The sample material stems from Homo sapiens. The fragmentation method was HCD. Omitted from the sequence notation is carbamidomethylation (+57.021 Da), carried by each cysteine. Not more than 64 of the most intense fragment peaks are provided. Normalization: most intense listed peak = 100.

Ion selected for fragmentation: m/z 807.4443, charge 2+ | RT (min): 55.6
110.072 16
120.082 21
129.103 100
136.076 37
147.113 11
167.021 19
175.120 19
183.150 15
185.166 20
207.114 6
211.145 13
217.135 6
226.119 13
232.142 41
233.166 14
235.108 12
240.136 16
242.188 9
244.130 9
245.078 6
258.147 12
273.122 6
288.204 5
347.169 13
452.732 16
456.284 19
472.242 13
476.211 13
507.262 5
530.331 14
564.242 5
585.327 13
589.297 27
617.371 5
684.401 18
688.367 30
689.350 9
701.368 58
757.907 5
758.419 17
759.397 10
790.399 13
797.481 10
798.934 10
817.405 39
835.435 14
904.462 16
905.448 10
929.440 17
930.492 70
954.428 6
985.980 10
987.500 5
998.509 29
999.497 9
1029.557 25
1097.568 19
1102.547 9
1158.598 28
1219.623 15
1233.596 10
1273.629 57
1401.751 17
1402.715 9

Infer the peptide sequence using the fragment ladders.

Precursor (2+) at m/z 807.4443: neutral mass 1612.874 Da.

The y-ion series, read from the C-terminus, with a start of 19.018 (water plus a proton):
y1 175.120: +156.102 = R
y2 232.142: +57.022 = G
y3 347.169: +115.027 = D
y4 476.211: +129.042 = E
y5 589.297: +113.086 = L/I
y6 688.367: +99.070 = V
y7 817.405: +129.038 = E
y8 930.492: +113.087 = L/I
y9 1029.557: +99.065 = V
y10 1158.598: +129.041 = E
y11 1273.629: +115.031 = D
Taking the last y ion from MH+ leaves 340.25 = a stretch of undetermined residues

Beginning at a proton (1.007), read the b ions from the N-terminus:
b(n) 456.284: +455.277 = a stretch of undetermined residues
b(n) 585.327: +129.043 = E
b(n) 684.401: +99.074 = V
b(n) 797.481: +113.080 = L/I

The steps fix [gap 340.25]DEVLEVLEDGR, where a mass stands for residues that they leave open. Each L may be isoleucine.

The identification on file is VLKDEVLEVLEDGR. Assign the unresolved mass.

- VLK: calculated 340.247, observed 340.25
The peptide's calculated mass is 1612.867 Da.

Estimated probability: 99%
Marked peaks: 175.12 y1 +R | 232.14 y2 +G | 347.17 y3 +D | 476.21 y4 +E | 589.30 y5 +L | 688.37 y6 +V | 817.41 y7 +E | 930.49 y8 +L | 1029.56 y9 +V | 1158.60 y10 +E | 1273.63 y11 +D | 701.37 y12 2+ +K | 757.91 y13 2+ +L | 456.28 b4 | 585.33 b5 +E | 684.40 b6 +V | 797.48 b7 +L | 185.17 a2 | 798.93 p-NH3 2+ | 242.19 LK internal | 244.13 KD internal | 245.08 DE internal | 472.24 KDEV internal